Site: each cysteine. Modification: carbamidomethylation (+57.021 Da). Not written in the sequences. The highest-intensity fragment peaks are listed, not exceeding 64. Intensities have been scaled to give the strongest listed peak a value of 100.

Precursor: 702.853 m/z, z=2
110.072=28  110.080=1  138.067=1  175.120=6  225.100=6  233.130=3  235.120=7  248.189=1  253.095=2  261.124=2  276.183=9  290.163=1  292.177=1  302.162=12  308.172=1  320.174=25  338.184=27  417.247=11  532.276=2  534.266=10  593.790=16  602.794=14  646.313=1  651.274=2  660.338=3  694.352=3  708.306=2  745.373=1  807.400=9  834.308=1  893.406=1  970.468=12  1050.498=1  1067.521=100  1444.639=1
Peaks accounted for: 175.120 is y(1) +R; 417.247 is y(3) +LE; 532.276 is y(4) +D; 660.338 is y(5) +Q; 807.400 is y(6) +F; 970.468 is y(7) +Y; 1067.521 is y(8) +P; 534.266 is y(8)++; 602.794 is y(9)++ +H; 646.313 is y(10)++ +S; 338.184 is b(3) +LSH; 745.373 is b(6) +PYF; 1050.498 is y(8)-NH3; 593.790 is y(9)-H2O++; 320.174 is b(3)-H2O; 225.100 is SH internal; 233.130 is PY-CO internal; 235.120 is HP internal; 261.124 is PY internal; 110.072 is immonium H
Sequence: LSHPYFQDLER
Reliability: 99%
Also possible: -
Mods: none; Intensity explained: 88%; Protein: Cyclin-dependent kinase 6 (CDK6, Q00534); Species: Homo sapiens; Stretches of unproven order: L9-E10

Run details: The sample under study is from Homo sapiens. The experiment used HCD for fragmentation.